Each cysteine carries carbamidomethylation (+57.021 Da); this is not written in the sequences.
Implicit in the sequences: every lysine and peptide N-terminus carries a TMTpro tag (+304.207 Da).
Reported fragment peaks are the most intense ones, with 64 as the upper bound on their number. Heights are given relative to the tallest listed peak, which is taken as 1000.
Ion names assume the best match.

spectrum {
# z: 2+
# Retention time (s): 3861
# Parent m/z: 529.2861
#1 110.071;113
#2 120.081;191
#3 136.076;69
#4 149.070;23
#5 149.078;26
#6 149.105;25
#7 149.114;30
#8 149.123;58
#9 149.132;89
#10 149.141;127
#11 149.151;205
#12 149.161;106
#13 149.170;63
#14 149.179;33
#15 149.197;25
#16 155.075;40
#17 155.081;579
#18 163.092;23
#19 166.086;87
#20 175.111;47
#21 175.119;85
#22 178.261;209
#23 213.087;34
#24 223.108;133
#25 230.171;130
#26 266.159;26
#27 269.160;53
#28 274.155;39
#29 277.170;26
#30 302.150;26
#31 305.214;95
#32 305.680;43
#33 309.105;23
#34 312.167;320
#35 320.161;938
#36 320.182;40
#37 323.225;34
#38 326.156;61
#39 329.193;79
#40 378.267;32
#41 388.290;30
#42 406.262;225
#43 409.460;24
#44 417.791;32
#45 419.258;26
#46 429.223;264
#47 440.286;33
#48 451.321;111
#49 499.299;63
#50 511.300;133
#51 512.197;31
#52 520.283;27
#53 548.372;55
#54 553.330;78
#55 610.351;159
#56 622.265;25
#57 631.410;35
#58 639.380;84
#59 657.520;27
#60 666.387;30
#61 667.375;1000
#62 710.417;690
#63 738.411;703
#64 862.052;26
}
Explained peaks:
120.081	immonium F
155.081	int PG
166.086	y1
223.108	y2
302.150	y3-H2O
305.214	intact tag
320.161	y3
378.267	a1
406.262	b1
520.283	precursor-H2O^2
553.330	b2
610.351	b3
639.380	a4
667.375	b4
710.417	a5
738.411	b5
Peptide call: TFGGAPGF
P(correct): 99%
Calculated mass: 1056.5565 Da | Bonds covered: 7 of 7 | Taxon: Mus musculus | Precursor neutral mass: 1056.558 Da | Specificity: one end was not made by the enzyme

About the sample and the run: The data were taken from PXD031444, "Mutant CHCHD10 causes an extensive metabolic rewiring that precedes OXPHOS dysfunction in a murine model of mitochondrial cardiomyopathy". The sample was obtained from Mus musculus. Sample conditions: material: heart. enzyme=trypsin. Instrument = Orbitrap Fusion Lumos; fragmentation = HCD.